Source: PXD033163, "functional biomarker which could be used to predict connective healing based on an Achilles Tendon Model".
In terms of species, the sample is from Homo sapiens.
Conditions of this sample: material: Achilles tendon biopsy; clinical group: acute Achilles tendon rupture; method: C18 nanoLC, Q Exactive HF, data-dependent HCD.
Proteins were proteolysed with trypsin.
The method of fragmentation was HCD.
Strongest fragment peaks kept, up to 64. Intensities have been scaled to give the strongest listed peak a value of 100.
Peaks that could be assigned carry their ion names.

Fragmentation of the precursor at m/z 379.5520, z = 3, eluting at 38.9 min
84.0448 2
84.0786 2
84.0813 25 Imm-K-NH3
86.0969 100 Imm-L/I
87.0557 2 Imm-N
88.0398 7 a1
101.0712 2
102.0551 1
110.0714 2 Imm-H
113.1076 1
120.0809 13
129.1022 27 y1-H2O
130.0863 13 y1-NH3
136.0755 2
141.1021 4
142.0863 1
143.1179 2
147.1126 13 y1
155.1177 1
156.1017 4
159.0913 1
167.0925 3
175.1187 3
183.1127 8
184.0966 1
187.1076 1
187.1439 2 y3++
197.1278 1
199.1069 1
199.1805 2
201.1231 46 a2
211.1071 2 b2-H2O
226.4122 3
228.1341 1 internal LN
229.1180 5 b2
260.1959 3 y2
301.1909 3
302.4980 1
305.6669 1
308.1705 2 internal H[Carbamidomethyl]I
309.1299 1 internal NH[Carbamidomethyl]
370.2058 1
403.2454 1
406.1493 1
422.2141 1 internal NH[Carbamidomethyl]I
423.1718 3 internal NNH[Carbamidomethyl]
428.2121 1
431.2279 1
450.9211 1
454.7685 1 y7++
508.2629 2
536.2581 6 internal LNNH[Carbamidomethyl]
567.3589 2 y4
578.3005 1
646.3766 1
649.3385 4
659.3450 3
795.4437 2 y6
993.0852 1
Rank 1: DLLNNH[Carbamidomethyl]ILK (good)
Modified residues: carbamidomethylation on H6; Theoretical neutral mass: 1135.6350 Da; Precursor error: -0.7 ppm; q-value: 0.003; Source protein: Transforming growth factor-beta-induced protein ig-h3 (TGFBI, Q15582); Residues: 305-313; Species: Homo sapiens; Neutral mass: 1135.634 Da; Stretches of unproven order: D1-L2